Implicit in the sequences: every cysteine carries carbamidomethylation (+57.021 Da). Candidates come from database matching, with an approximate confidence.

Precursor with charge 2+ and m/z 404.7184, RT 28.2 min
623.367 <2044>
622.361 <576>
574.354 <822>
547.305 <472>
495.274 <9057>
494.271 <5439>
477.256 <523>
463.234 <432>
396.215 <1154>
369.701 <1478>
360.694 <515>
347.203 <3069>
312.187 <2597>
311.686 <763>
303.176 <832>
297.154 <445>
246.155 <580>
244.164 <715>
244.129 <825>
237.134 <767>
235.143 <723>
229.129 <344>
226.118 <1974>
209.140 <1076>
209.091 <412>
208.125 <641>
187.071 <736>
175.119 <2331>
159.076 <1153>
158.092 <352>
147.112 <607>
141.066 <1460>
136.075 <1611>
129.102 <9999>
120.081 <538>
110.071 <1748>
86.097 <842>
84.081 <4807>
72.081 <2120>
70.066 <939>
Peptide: ADKFTAR (confidence 99%)
Modified residues: none
Precursor mass error: -2.0 ppm
Intensity explained: 33%
Bond coverage: 5 of 6
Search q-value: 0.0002
Protein match: Nitroreductase (RAM_35585, A0A9R0P3I8)
Organism: Amycolatopsis mediterranei
Neutral mass: 807.422 Da
Fragment matches:
- y1, 175.119
- y2, 246.155
- y3, 347.203
- y4, 494.271
- y5, 622.361
- y5 2+, 311.686
- b2, 187.071
- y1-NH3, 158.092
- y2-NH3, 229.129
- y5-NH3 2+, 303.176
- b3-H2O, 297.154
- a2, 159.076
- K-NH3 immonium, 84.081
- F immonium, 120.081

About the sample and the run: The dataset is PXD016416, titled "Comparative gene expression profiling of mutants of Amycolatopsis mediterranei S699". Organism: Amycolatopsis mediterranei S699. Experimental condition: material: cells. The digestion used trypsin. Analysis was carried out on Q Exactive.